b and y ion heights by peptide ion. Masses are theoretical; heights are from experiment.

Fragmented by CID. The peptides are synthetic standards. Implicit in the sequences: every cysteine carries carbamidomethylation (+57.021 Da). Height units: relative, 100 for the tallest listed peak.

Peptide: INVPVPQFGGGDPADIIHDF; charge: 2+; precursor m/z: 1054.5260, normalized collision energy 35
327.2027 2 b3
418.1721 6 y3
424.2554 3 b4
523.3239 16 b5
531.2562 3 y4
644.3402 7 y5
744.8413 1 y14^2+
748.4352 3 b7
759.3672 6 y6
793.3677 49 y15^2+
830.4043 2 y7
842.9019 1 y16^2+
891.4283 100 y17^2+
895.5036 8 b8
914.4730 7 b18^2+
927.4570 36 y8
940.9625 36 y18^2+
952.5251 2 b9
971.9865 9 b19^2+
997.9839 5 y19^2+
1009.5466 4 b10
1042.4840 4 y9
1099.5055 2 y10
1156.5270 4 y11
1181.5950 13 b12
1213.5483 13 y12
1349.6848 4 b14
1360.6168 12 y13
1464.7118 4 b15
1577.7958 3 b16
1585.7281 80 y15
1684.7965 1 y16
1690.8799 5 b17
1781.8494 12 y17

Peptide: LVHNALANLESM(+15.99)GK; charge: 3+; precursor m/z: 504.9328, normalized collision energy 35
204.1343 2 y2
284.1258 1 y5^2+
324.6950 6 b6^2+
340.6678 15 y6^2+
350.2187 1 b3
351.1697 5 y3
360.2136 8 b7^2+
397.6893 27 y7^2+
417.2350 17 b8^2+
433.2078 14 y8^2+
438.2017 67 y4
464.2616 3 b4
473.7771 56 b9^2+
489.7499 4 y9^2+
525.2684 2 y10^2+
535.2987 6 b5
538.2984 26 b10^2+
567.2443 100 y5
581.8144 2 b11^2+
582.2899 2 y11^2+
648.3828 17 b6
650.8193 3 y12^2+
655.3321 4 b12^2+
680.3284 22 y6
683.8428 2 b13^2+
700.3536 2 y13^2+
719.4199 21 b7
794.3713 12 y7
833.4628 19 b8
865.4084 4 y8
946.5469 3 b9

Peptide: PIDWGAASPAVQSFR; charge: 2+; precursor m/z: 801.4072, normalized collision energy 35
322.1874 2 y2
326.1711 26 b3
402.7218 2 y7^2+
409.2194 10 y3
481.7563 2 y9^2+
512.2504 17 b4
537.2780 22 y4
545.7856 1 y11^2+
569.2719 10 b5
636.3464 7 y5
638.8253 5 y12^2+
640.3090 23 b6
696.3387 3 y13^2+
707.3835 7 y6
711.3461 37 b7
752.8808 3 y14^2+
804.4363 3 y7
891.4683 100 y8
895.4308 1 b9
962.5054 66 y9
966.4680 4 b10
1033.5425 25 y10
1065.5364 10 b11
1090.5640 64 y11
1193.5950 8 b12
1276.6433 22 y12
1391.6703 19 y13
1427.6954 4 b14

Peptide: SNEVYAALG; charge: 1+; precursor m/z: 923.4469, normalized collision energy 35
494.2609 2 y5
593.2566 3 b5
664.2937 6 b6
735.3308 26 b7
848.4149 100 b8

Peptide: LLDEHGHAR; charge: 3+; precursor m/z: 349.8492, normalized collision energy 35
227.1754 11 b2
289.1513 5 y5^2+
342.2024 1 b3
353.6726 2 y6^2+
401.6957 2 b7^2+
411.1861 100 y7^2+
440.2365 2 y4
467.7281 40 y8^2+

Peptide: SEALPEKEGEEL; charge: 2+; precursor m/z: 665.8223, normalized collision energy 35
217.0819 12 b2
261.1445 1 y2
288.1190 35 b3
401.2031 27 b4
465.7244 7 y8^2+
522.2664 4 y9^2+
535.7537 2 b10^2+
557.7850 2 y10^2+
576.2512 1 y5
600.2750 31 b11^2+
627.2985 2 b6
704.3461 4 y6
833.3887 1 y7
884.4360 2 b8
930.4415 100 y8
1043.5255 4 y9
1070.5000 7 b10
1114.5626 4 y10
1199.5426 1 b11

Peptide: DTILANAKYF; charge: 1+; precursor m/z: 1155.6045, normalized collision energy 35
443.2500 3 b4
457.2445 7 y3
514.2871 7 b5
528.2817 4 y4
628.3301 5 b6
642.3246 5 y5
699.3672 43 b7
713.3617 8 y6
826.4457 5 y7
827.4622 5 b8
939.5298 2 y8
990.5255 100 b9
1040.5775 12 y9